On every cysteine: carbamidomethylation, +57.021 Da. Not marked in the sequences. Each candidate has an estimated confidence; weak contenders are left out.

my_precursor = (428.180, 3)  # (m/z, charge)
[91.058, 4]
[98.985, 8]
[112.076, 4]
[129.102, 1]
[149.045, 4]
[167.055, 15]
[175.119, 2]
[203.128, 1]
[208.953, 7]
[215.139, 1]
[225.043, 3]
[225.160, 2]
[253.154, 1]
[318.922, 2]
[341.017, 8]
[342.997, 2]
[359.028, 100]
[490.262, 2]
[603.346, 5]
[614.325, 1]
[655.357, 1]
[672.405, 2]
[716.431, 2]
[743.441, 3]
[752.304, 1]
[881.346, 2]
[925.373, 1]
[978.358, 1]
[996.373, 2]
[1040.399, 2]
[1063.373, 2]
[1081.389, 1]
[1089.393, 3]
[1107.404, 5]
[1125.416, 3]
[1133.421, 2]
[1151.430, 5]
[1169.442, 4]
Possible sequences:
1) IEDETFSTFR plus a calcium ion in place of two protons (+37.947 Da), site not determined	weak, 40%
Assignments: y1+ 175.12, a2+ 215.14, y7+ 925.37, y8+ 1040.40, y9-H2O+ 1151.43, y9+ 1169.44

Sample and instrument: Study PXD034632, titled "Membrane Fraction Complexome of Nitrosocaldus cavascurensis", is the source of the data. Origin (species): Candidatus Nitrosocaldus cavascurensis. Sample conditions: material: cell membrane fraction; medium: freshwater medium with 1 mM ammonium chloride and 1 mM pyruvate; setting: bioreactor batch culture at 68 °C, pH 7.0; extract: n-dodecyl-beta-D-maltoside solubilized membrane proteins, blue-native PAGE gel bands. Enzyme used for proteolysis: trypsin. Mass spectrometer: Q Exactive HF. The software merged each recognised isotope cluster into one peak at charge 1.